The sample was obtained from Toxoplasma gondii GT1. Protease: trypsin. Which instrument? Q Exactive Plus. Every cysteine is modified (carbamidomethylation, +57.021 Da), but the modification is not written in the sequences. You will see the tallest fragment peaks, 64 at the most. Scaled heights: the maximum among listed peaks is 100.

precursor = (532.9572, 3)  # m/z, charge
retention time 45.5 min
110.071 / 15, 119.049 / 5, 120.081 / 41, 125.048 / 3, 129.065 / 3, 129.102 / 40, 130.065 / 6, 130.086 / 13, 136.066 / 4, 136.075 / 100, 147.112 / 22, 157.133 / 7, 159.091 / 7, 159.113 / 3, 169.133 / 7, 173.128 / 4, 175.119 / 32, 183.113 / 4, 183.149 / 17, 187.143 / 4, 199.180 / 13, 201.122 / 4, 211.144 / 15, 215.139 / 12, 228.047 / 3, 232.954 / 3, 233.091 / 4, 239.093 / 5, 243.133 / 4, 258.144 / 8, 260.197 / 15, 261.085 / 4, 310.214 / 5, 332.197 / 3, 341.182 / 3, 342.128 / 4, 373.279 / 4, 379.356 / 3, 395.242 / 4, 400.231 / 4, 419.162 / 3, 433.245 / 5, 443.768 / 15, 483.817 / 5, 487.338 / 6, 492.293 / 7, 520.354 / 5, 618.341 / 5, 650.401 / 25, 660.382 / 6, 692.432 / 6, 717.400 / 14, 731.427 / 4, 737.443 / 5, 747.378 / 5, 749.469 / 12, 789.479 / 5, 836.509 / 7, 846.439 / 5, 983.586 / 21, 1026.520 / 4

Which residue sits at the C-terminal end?
Lysine (K).

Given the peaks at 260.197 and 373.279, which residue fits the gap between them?
A residue mass of 113.084, that of leucine or isoleucine (L/I), matches the observed gap of 113.082.

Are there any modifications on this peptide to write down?
No modifications to list.

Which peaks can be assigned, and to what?
120.081 (imm F), 129.102 (y1-H2O), 130.086 (y1-NH3), 136.075 (imm Y), 147.112 (y1), 187.143 (y3++), 260.197 (y2), 261.085 (b2-NH3), 332.197 (internal AFL), 373.279 (y3), 433.245 (internal ITAF), 520.354 (y4), 660.382 (y11++), 692.432 (y6), 717.400 (y12++)

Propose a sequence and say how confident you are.
YNCRPTITAFLIK (0.99)